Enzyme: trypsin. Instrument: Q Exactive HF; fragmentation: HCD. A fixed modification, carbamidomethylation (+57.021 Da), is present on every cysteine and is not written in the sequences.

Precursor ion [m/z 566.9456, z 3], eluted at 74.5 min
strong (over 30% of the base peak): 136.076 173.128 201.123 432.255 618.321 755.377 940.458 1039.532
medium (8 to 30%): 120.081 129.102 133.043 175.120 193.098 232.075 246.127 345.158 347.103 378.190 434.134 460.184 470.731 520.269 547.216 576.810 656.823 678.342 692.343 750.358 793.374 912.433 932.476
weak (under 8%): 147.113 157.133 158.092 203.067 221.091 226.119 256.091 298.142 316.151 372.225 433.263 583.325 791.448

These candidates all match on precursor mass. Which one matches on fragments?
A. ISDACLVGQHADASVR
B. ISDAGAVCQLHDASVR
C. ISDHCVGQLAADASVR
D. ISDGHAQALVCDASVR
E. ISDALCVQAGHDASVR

A, sequence ISDACLVGQHADASVR. b and y ions with a match: 16 for A, 7 for B, 7 for C, 6 for D and 11 for E.

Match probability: 0.99
Peak annotations: a2 at 173.128; y9 at 940.458; y10 at 1039.532; y7 at 755.377; y4 at 432.255; y6 at 618.321; b2 at 201.123; y15^2 at 793.374; y10^2 at 520.269; int(DAC) at 347.103; y9^2 at 470.731; y13^2 at 692.343; int(AC) at 232.075; y12^2 at 656.823; y1 at 175.120; int(SDAC) at 434.134; C(cam) immonium at 133.043; int(ACL) at 345.158; b5 at 547.216; int(DACL) at 460.184; y7^2 at 378.190; y11^2 at 576.810; b3 at 316.151; int(SD) at 203.067; b3-H2O at 298.142; y1-NH3 at 158.092